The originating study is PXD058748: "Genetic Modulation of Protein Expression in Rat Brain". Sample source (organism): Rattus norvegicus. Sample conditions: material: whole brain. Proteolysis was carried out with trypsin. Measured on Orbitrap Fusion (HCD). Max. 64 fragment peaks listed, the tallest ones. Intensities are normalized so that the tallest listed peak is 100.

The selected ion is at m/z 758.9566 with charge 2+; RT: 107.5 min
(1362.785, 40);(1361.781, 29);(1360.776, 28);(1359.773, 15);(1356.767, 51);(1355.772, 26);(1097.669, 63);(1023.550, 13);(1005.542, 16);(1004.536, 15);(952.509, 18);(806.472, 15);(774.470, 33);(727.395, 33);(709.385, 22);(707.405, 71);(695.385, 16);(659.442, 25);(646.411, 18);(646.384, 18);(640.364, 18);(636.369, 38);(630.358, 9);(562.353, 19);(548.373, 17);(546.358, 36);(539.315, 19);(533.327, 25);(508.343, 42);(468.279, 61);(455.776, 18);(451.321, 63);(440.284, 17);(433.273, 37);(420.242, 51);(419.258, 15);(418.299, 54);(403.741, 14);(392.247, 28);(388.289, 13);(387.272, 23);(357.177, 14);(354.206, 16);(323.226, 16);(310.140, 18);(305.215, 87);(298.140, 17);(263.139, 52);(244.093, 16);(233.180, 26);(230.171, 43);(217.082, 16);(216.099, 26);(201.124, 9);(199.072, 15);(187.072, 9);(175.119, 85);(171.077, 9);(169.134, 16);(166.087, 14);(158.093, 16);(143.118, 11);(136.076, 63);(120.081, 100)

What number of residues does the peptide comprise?
Peptide length = 11 residues.

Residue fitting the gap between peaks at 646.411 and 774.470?
The difference is 128.059, which corresponds to glutamine (Q), residue mass 128.059.

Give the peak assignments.
175.119 → y1 +R
387.272 → y3 +LV
630.358 → y6 +GGE
1097.669 → y10
420.242 → b1 +[TMTpro]-D
533.327 → b2 +L
646.411 → b3 +L
774.470 → b4 +Q
158.093 → y1-NH3
392.247 → a1
305.215 → whole tag

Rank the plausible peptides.
- [TMTpro]-DLLQLGGELVR [high, 99%]